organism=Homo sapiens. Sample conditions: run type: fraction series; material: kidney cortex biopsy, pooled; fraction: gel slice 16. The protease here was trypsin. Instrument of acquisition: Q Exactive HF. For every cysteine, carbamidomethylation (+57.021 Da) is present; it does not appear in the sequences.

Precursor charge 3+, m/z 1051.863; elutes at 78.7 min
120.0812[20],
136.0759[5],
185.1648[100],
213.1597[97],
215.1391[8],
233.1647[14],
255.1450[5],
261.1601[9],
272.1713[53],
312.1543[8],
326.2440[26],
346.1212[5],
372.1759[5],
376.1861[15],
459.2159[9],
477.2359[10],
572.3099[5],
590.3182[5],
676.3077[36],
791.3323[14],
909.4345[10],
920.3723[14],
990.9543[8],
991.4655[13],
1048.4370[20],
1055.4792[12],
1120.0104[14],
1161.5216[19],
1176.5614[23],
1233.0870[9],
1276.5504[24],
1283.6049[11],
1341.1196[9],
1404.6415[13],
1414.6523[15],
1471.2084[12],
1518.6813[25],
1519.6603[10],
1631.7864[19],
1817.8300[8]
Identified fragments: 272.1713 [y2], 676.3077 [y6], 791.3323 [y7], 920.3723 [y8], 1048.4370 [y9], 1161.5216 [y10], 1276.5504 [y11], 1404.6415 [y12], 1518.6813 [y13], 1631.7864 [y14], 909.4345 [y16^2], 990.9543 [y17^2], 1055.4792 [y18^2], 1120.0104 [y19^2], 1176.5614 [y20^2], 1233.0870 [y21^2], 1283.6049 [y22^2], 1341.1196 [y23^2], 1414.6523 [y24^2], 1471.2084 [y25^2], 213.1597 [b2], 326.2440 [b3], 255.1450 [y2-17], 185.1648 [a2], 215.1391 [TL internal], 233.1647 [LF-28 internal], 261.1601 [LF internal], 372.1759 [LEE internal], 376.1861 [LFD internal], 477.2359 [LFDT internal], 120.0812 [imm(F)], 136.0759 [imm(Y)]
ID: IVLFDTLLEEYSVLNKDIQEDSGMEPR
Conf.: 99%
Mods: none
Chemical formula: C139H221N33O48S
Theoretical neutral mass: 3152.5587 Da
Matched intensity: 91%
Cleavages seen: 20 of 26
Protein: CAAX prenyl protease 1 homolog (ZMPSTE24, O75844)
Species: Homo sapiens
Measured neutral mass: 3152.567 Da
Residues the ladder does not order: I1-V2, S12-V13, S22-E25, P26-R27